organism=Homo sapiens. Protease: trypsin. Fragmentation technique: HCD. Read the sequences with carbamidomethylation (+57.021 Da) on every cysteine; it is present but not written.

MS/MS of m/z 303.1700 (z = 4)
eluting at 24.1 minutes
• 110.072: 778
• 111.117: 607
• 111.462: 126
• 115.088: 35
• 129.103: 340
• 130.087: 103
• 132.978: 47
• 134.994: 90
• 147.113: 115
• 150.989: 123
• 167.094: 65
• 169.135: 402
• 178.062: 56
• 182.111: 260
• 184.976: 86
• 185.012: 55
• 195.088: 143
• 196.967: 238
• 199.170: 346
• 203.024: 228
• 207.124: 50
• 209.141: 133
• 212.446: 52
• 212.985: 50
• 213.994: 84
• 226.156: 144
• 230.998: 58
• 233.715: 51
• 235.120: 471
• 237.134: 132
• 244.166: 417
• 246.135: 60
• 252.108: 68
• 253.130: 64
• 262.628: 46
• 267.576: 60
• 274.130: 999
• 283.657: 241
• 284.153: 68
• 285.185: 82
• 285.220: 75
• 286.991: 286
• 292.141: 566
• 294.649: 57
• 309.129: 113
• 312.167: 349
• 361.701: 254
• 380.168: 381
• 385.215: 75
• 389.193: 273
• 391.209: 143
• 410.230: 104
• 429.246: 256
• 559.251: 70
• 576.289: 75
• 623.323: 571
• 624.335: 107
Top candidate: GPHVPVGHNAPK (confidence 99%)
PTMs: none | Chemical formula: C54H84N18O14 | Theoretical neutral mass: 1208.6414 Da | Error: +7.8 ppm | Backbone bonds with an ion: 8 of 11 | Neutral mass: 1208.651 Da
Fragment matches: 110.072 imm. H, 129.103 y1-H2O, 130.087 y1-NH3, 147.113 y1, 167.094 int(GH-CO), 195.088 int(GH), 207.124 int(PH-CO), 209.141 int(HV-CO), 226.156 y2-H2O, 235.120 int(PH), 237.134 int(HV), 244.166 y2, 252.108 int(HN), 274.130 b3-H2O, 283.657 y5++, 292.141 b3, 309.129 int(GHN), 312.167 y6++, 361.701 y7++, 380.168 int(GHNA), 391.209 b4, 410.230 y8++, 429.246 y4, 576.289 int(PVGHNA), 623.323 y6